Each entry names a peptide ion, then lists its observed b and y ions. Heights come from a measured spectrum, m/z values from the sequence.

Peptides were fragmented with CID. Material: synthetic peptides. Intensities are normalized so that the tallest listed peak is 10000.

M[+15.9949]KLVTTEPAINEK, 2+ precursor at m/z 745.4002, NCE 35
BEGIN PEAKS
  [276.155, 2000] "y2"
  [389.222, 3601] "b3"
  [390.198, 2000] "y3"
  [488.290, 3799] "b4"
  [503.282, 400] "y4"
  [574.320, 100] "y5"
  [589.338, 1100] "b5"
  [671.372, 6299] "y6"
  [672.347, 2400] "b12++"
  [690.385, 1000] "b6"
  [800.415, 1500] "y7"
  [819.428, 2800] "b7"
  [901.463, 3301] "y8"
  [987.518, 300] "b9"
  [1002.510, 10000] "y9"
  [1100.602, 1500] "b10"
  [1101.579, 9600] "y10"
  [1214.663, 4800] "y11"
  [1343.688, 400] "b12"
END PEAKS

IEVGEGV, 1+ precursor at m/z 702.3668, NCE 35
BEGIN PEAKS
  [243.134, 700] "b2"
  [304.150, 400] "y3"
  [342.202, 900] "b3"
  [361.172, 1400] "y4"
  [399.224, 1100] "b4"
  [460.240, 10000] "y5"
  [528.266, 6099] "b5"
  [585.288, 4099] "b6"
  [589.283, 200] "y6"
END PEAKS

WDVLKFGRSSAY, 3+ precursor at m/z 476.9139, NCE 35
BEGIN PEAKS
  [182.081, 3191] "y1"
  [253.118, 425] "y2"
  [302.114, 1489] "b2"
  [394.190, 3403] "y7++"
  [401.182, 745] "b3"
  [423.729, 213] "b7++"
  [427.182, 213] "y4"
  [458.238, 1170] "y8++"
  [514.266, 2874] "b4"
  [545.296, 106] "b9++"
  [564.314, 8511] "y10++"
  [583.283, 319] "y5"
  [588.812, 425] "b10++"
  [621.828, 10000] "y11++"
  [624.330, 8403] "b11++"
  [640.305, 1915] "y6"
  [642.361, 425] "b5"
  [787.373, 2234] "y7"
  [789.429, 213] "b6"
  [915.468, 106] "y8"
END PEAKS

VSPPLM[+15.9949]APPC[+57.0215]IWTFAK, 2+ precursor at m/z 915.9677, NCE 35
BEGIN PEAKS
  [641.333, 100] "b6"
  [712.370, 300] "b7"
  [822.917, 10000] "y14++"
  [866.433, 100] "y15++"
  [906.475, 100] "b9"
  [1119.566, 600] "y9"
  [1190.603, 200] "y10"
END PEAKS

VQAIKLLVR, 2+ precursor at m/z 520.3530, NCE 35
BEGIN PEAKS
  [175.119, 600] "y1"
  [228.134, 3000] "b2"
  [274.187, 700] "y2"
  [299.171, 3701] "b3"
  [314.729, 500] "y5++"
  [387.271, 1300] "y3"
  [406.789, 4800] "y7++"
  [412.255, 800] "b4"
  [433.297, 100] "b8++"
  [470.819, 3301] "y8++"
  [500.355, 3701] "y4"
  [540.350, 200] "b5"
  [628.450, 5298] "y5"
  [653.434, 600] "b6"
  [741.535, 3401] "y6"
  [766.519, 500] "b7"
  [812.572, 10000] "y7"
  [865.587, 700] "b8"
  [940.630, 200] "y8"
END PEAKS

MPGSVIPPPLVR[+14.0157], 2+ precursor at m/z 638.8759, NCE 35
BEGIN PEAKS
  [189.135, 100] "y1"
  [229.101, 100] "b2"
  [286.122, 200] "b3"
  [346.726, 100] "y6++"
  [373.154, 100] "b4"
  [403.268, 100] "y7++"
  [472.222, 1200] "b5"
  [496.319, 100] "y9++"
  [498.340, 100] "y4"
  [524.829, 200] "y10++"
  [573.356, 1700] "y11++"
  [585.307, 3601] "b6"
  [595.393, 700] "y5"
  [692.445, 10000] "y6"
  [779.412, 100] "b8"
  [805.529, 2600] "y7"
  [904.598, 600] "y8"
  [991.630, 200] "y9"
  [1048.651, 300] "y10"
  [1088.617, 500] "b11"
END PEAKS

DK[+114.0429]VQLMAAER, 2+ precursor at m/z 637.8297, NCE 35
BEGIN PEAKS
  [304.162, 1000] "y2"
  [349.695, 200] "b5++"
  [358.172, 2600] "b2"
  [375.199, 2200] "y3"
  [446.236, 4600] "y4"
  [457.241, 5400] "b3"
  [550.774, 100] "b9++"
  [577.276, 5400] "y5"
  [580.316, 3101] "y9++"
  [585.299, 1400] "b4"
  [690.360, 4399] "y6"
  [698.383, 1700] "b5"
  [818.419, 10000] "y7"
  [829.424, 1899] "b6"
  [900.461, 1400] "b7"
  [917.487, 9102] "y8"
  [971.498, 800] "b8"
  [1100.541, 800] "b9"
END PEAKS

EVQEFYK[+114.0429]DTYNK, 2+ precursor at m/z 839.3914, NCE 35
BEGIN PEAKS
  [261.156, 800] "y2"
  [357.177, 600] "b3"
  [424.219, 1400] "y3"
  [441.719, 200] "y6++"
  [486.219, 800] "b4"
  [523.251, 500] "y7++"
  [525.267, 4199] "y4"
  [596.785, 700] "y8++"
  [633.288, 1200] "b5"
  [640.294, 6802] "y5"
  [661.307, 500] "y9++"
  [725.336, 2600] "y10++"
  [766.339, 100] "b11++"
  [774.870, 1000] "y11++"
  [796.351, 1400] "b6"
  [882.432, 7598] "y6"
  [1038.489, 1500] "b7"
  [1045.495, 10000] "y7"
  [1153.516, 1500] "b8"
  [1192.563, 6499] "y8"
  [1254.564, 600] "b9"
  [1321.606, 3701] "y9"
  [1417.627, 800] "b10"
  [1449.664, 700] "y10"
  [1531.670, 700] "b11"
END PEAKS

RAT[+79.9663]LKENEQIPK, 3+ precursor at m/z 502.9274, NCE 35
BEGIN PEAKS
  [147.113, 200] "y1"
  [228.146, 5400] "b2"
  [243.158, 200] "y4++"
  [244.166, 7300] "y2"
  [325.673, 1300] "b5++"
  [357.250, 900] "y3"
  [364.701, 200] "y6++"
  [390.194, 900] "b6++"
  [409.160, 1801] "b3"
  [429.222, 500] "y7++"
  [447.216, 400] "b7++"
  [485.308, 4099] "y4"
  [511.737, 500] "b8++"
  [522.244, 600] "b4"
  [549.811, 10000] "y9++"
  [575.766, 2300] "b9++"
  [614.351, 1400] "y5"
  [632.308, 3701] "b10++"
  [640.318, 1100] "y10++"
  [650.339, 1500] "b5"
  [675.837, 600] "y11++"
  [680.835, 900] "b11++"
  [728.394, 2100] "y6"
  [779.381, 100] "b6"
  [857.436, 2600] "y7"
  [893.424, 200] "b7"
  [1150.525, 100] "b9"
END PEAKS